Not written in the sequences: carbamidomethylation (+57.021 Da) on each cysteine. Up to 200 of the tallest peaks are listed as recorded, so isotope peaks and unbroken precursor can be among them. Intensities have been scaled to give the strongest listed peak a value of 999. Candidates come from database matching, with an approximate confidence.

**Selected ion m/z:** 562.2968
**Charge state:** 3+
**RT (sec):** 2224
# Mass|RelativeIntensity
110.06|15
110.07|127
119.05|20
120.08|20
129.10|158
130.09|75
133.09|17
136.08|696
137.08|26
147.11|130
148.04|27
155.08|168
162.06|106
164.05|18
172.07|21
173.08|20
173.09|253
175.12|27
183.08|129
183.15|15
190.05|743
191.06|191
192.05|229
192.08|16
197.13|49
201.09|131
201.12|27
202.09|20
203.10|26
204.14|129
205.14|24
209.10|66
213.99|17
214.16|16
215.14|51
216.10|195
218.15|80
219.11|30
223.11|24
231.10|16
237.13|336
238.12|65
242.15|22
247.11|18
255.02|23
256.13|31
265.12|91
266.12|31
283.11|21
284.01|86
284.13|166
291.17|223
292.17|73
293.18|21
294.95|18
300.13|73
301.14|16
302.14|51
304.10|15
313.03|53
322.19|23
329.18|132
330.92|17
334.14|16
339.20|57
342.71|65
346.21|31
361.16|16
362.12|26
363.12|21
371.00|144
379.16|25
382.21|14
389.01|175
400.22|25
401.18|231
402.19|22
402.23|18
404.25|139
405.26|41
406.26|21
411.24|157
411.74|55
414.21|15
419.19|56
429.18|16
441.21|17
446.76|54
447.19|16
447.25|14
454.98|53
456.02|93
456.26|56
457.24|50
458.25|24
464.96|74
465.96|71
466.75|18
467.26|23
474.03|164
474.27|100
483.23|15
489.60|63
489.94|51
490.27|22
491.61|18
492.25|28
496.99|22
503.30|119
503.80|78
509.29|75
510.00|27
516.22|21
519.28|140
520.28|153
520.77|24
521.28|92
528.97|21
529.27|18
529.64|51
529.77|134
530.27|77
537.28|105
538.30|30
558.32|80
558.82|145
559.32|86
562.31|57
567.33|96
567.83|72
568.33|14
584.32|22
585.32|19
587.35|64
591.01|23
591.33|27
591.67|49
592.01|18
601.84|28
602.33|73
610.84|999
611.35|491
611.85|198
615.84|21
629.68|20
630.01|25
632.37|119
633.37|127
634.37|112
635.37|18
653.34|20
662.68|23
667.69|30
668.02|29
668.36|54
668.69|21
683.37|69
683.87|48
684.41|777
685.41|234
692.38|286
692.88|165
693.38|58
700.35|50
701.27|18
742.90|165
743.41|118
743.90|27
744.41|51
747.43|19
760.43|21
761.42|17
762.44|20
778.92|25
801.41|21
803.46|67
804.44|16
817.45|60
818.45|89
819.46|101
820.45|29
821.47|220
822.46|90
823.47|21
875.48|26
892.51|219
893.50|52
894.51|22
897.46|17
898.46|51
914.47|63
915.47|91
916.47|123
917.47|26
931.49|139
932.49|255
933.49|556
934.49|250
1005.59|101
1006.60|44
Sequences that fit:
- EATYSQLAHPIQQAK: 99%
PTMs: none
Share of listed intensity explained: 51%
Residues the ladder does not order: none
Annotation:
147.11 → y1
218.15 → y2
346.21 → y3
474.27 → y4
587.35 → y5
684.41 → y6
342.71 → y6^2+
821.47 → y7
411.24 → y7^2+
892.51 → y8
446.76 → y8^2+
1005.59 → y9
503.30 → y9^2+
567.33 → y10^2+
610.84 → y11^2+
692.38 → y12^2+
742.90 → y13^2+
519.28 → y14^3+
201.09 → b2
302.14 → b3
129.10 → y1-H2O
130.09 → y1-NH3
201.12 → y2-NH3
329.18 → y3-NH3
456.26 → y4-H2O
457.24 → y4-NH3
804.44 → y7-NH3
875.48 → y8-NH3
558.82 → y10-NH3^2+
601.84 → y11-H2O^2+
602.33 → y11-NH3^2+
683.37 → y12-H2O^2+
183.08 → b2-H2O
284.13 → b3-H2O
447.19 → b4-H2O
173.09 → a2
209.10 → int. AH
214.16 → int. QL-CO
216.10 → int. SQ
237.13 → int. TY-CO
242.15 → int. QL
247.11 → int. TY-H2O
265.12 → int. TY
322.19 → int. LAH
339.20 → int. PIQ
361.16 → int. YSQ-H2O
379.16 → int. YSQ
400.22 → int. SQLA
467.26 → int. PIQQ
110.07 → imm. H
136.08 → imm. Y
137.08 → imm. Y iso1
411.74 → y7^2+ iso1
447.25 → y8^2+ iso1
458.25 → y4-NH3 iso1
503.80 → y9^2+ iso1
559.32 → y10-NH3^2+ iso1
567.83 → y10^2+ iso1
568.33 → y10^2+ iso2
611.35 → y11^2+ iso1
611.85 → y11^2+ iso2
683.87 → y12-H2O^2+ iso1
685.41 → y6 iso1
692.88 → y12^2+ iso1
693.38 → y12^2+ iso2
743.41 → y13^2+ iso1
743.90 → y13^2+ iso2
1006.60 → y9 iso1

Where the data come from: Origin (species): Homo sapiens. Ions fragmented via HCD.